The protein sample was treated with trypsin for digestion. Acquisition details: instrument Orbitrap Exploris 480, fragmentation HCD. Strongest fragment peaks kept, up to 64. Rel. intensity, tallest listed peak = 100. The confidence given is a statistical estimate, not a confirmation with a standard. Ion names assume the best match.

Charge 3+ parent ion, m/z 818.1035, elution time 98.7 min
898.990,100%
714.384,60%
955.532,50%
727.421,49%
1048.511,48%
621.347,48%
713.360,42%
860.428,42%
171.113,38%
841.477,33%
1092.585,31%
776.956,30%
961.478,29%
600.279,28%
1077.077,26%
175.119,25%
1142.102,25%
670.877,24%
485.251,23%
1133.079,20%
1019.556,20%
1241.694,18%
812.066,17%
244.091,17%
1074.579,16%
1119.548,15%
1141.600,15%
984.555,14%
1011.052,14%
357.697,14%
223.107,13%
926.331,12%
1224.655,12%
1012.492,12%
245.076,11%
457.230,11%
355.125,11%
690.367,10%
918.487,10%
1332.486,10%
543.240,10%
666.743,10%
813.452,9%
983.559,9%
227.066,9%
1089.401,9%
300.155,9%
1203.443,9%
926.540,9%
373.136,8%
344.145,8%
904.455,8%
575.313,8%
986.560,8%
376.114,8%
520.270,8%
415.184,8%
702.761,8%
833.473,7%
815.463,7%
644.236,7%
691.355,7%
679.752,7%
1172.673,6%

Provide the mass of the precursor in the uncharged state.
Neutral mass: 2451.289 Da; formula: (m/z − 1.00728) × 3.

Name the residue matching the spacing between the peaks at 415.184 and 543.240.
It works out to 128.056, which fits glutamine (Q) (residue mass 128.059).

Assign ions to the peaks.
898.990 (y15++), 955.532 (y16++), 727.421 (y12++), 621.347 (y10++), 171.113 (b2), 841.477 (y14++), 776.956 (y13++), 1077.077 (y18++), 175.119 (y1), 1142.102 (y19++ isotope), 670.877 (y11++), 1133.079 (y19-NH3++), 1019.556 (y17++), 1241.694 (y10), 244.091 (internal-DQ), 1141.600 (y19++), 1011.052 (y17-NH3++), 1224.655 (y10-NH3), 245.076 (internal-ED), 457.230 (internal-IDEV), 355.125 (internal-EDQ-H2O), 543.240 (b5), 227.066 (internal-ED-H2O), 300.155 (b3), 373.136 (internal-EDQ), 344.145 (internal-DEV), 415.184 (b4)

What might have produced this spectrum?
GIEDQIDEVLVPTEEVIEIRR
Confidence in the match: firm, 99%

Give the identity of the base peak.
What appears at m/z 898.990 is y15++, namely the last 15 residues (DEVLVPTEEVIEIRR), charge 2+.

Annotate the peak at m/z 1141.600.
You are looking at y19++ at m/z 1141.600, which corresponds to the last 19 residues (EDQIDEVLVPTEEVIEIRR), charge 2+.

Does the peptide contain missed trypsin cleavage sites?
The enzyme failed to cut after R20, giving a count of 1.

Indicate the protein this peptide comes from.
Transcription termination/antitermination protein NusG (nusG, A1B010), residues 30 to 50.